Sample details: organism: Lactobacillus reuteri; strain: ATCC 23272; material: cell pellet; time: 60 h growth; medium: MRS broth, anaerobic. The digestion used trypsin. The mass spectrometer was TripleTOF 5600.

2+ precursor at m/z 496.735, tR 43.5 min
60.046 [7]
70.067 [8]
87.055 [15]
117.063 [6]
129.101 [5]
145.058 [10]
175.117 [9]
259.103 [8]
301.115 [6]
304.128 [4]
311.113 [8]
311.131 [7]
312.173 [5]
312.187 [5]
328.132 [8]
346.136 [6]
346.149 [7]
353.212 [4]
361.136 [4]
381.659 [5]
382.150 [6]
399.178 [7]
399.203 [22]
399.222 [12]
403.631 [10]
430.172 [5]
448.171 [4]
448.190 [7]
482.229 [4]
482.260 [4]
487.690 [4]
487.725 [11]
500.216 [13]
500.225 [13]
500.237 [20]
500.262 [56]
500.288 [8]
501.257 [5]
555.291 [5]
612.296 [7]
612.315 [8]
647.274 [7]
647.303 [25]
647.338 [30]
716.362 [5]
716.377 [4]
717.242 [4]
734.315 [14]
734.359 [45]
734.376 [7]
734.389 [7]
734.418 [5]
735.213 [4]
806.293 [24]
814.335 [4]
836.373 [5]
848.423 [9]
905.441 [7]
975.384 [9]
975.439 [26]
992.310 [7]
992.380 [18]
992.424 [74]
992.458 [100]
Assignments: {"y1": 175.117, "y2": 312.173, "y3": 399.203, "y4": 500.262, "y5": 647.338, "y6": 734.359, "y7": 848.423, "y8": 905.441, "b2": 145.058, "b3": 259.103, "b4": 346.136, "y4-H2O": 482.260, "y6-H2O": 716.362, "b4-H2O": 328.132, "a1": 60.046, "a2": 117.063, "prec-H2O++": 487.725, "prec": 992.458, "imm. N": 87.055, "y4 isotope": 501.257}
Ranking:
1) SGNSFTSHR (confidence 99%)
Molecular formula: C40H61N15O15 | Matched intensity: 46% | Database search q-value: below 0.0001 | Source protein: Large ribosomal subunit protein bL35 (rpmI, A5VKX3) | Organism: Limosilactobacillus reuteri